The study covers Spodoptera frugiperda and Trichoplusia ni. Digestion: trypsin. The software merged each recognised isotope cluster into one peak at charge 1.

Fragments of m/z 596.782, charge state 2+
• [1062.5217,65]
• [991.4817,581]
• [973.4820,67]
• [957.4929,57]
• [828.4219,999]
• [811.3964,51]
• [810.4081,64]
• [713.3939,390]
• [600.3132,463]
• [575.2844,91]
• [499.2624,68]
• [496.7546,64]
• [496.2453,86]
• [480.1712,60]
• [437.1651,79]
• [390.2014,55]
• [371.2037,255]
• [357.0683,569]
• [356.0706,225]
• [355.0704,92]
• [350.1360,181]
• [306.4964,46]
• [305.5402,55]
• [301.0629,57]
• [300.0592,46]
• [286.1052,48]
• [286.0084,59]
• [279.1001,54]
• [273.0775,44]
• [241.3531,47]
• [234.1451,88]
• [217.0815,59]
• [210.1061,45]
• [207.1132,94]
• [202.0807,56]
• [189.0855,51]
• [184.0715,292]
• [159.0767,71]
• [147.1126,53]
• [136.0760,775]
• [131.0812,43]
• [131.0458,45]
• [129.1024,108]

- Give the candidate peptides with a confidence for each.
  [+43.0058]-SAYDLTQHSK (prob. 90%)

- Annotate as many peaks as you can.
  828.4219 y7; 136.0760 immonium Y; 991.4817 y8; 600.3132 y5; 713.3939 y6; 184.0715 b2-H2O; 371.2037 y3; 350.1360 internal AYD; 129.1024 y1-H2O; 234.1451 y2; 496.2453 y8^2; 499.2624 y4; 973.4820 y8-H2O; 1062.5217 y9; 810.4081 y7-H2O; 480.1712 b4; 202.0807 b2; 279.1001 internal YD; 147.1126 y1; 811.3964 y7-NH3; 131.0458 b1

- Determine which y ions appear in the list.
  y1, y2, y3, y4, y5, y6, y7, y8 and y9.

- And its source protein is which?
  Glycine--tRNA ligase (LOC118263057, A0A9R0CVK4, Spodoptera frugiperda), residues 460 to 469; number of other genes with the same peptide: 2.